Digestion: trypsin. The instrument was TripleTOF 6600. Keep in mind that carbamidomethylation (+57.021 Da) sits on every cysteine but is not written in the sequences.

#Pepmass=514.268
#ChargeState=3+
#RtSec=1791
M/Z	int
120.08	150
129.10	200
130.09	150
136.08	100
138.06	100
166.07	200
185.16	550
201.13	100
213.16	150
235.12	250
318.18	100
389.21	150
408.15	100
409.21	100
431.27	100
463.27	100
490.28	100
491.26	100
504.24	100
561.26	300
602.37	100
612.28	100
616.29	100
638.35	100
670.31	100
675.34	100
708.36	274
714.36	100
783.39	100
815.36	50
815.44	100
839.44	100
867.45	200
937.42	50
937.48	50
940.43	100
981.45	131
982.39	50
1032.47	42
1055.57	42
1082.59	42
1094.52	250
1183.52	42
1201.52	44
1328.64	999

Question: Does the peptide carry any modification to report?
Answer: No modification to report.

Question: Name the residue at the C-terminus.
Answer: Lysine, written K.

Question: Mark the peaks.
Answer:
ion	m/z
y3 +NGK	318.18
y4 +A	389.21
y5 +D	504.24
y6 +G	561.26
y9 +FCI	981.45
y10 +L	1094.52
y11^2 +H	616.29
y12 +P	1328.64
y13^2 +V	714.36
b2 +LV	213.16
b7	867.45
y1-H2O	129.10
y1-NH3	130.09
a2	185.16
imm. F	120.08

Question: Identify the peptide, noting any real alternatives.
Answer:
* LVPHLFCIGDANGK, 99%

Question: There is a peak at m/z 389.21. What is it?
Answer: What appears at m/z 389.21 is y4, namely the last 4 residues (ANGK), charge 1+.

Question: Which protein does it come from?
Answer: dihydrolipoyl dehydrogenase (LOC101506895, A0A1S2YQ32), residues 389 to 402.

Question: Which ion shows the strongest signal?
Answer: The identity of the m/z 1328.64 peak is y12: the last 12 residues (PHLFCIGDANGK), charge 1+.

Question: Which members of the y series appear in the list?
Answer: y3, y4, y5, y6, y9, y10, y11, y12 and y13.